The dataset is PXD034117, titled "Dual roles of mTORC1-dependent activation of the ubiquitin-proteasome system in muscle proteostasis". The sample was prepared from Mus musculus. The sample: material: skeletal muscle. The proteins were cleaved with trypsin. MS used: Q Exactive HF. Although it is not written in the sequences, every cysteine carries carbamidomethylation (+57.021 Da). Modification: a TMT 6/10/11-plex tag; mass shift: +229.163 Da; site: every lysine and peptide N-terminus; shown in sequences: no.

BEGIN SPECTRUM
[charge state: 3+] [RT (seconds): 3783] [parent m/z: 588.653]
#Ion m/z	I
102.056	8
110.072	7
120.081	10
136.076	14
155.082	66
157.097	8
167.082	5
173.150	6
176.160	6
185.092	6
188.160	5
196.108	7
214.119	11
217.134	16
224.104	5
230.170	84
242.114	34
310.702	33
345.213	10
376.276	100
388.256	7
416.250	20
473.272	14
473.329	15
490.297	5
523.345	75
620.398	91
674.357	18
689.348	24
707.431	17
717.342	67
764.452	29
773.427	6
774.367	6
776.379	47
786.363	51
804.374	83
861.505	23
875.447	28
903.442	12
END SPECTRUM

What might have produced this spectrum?
WGDESVPGSPFK
Estimated confidence: high
Other contenders: none

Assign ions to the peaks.
Imm-E = 102.06, Imm-F = 120.08, internal PG = 155.08, internal SP-CO = 157.10, internal SP-H2O = 167.08, internal SP = 185.09, internal PGS-H2O = 224.10, whole tag = 230.17, internal PGS = 242.11, y3^2+ = 310.70, y4-H2O^2+ = 345.21, y1 = 376.28, a1 = 388.26, b1 = 416.25, b2 = 473.27, y2 = 523.35, y3 = 620.40, a4 = 689.35, y4 = 707.43, b4 = 717.34, y5 = 764.45, a5 = 776.38, b5-H2O = 786.36, b5 = 804.37, y6 = 861.51, a6 = 875.45, b6 = 903.44

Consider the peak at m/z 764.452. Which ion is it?
m/z 764.452 = y5; the last 5 residues (GSPFK), charge 1+.

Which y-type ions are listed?
y1, y2, y3, y4, y5 and y6.

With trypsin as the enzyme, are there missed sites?
Missed sites: 0.

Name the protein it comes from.
Filamin-C (Flnc, Q8VHX6), residues 2711 to 2722.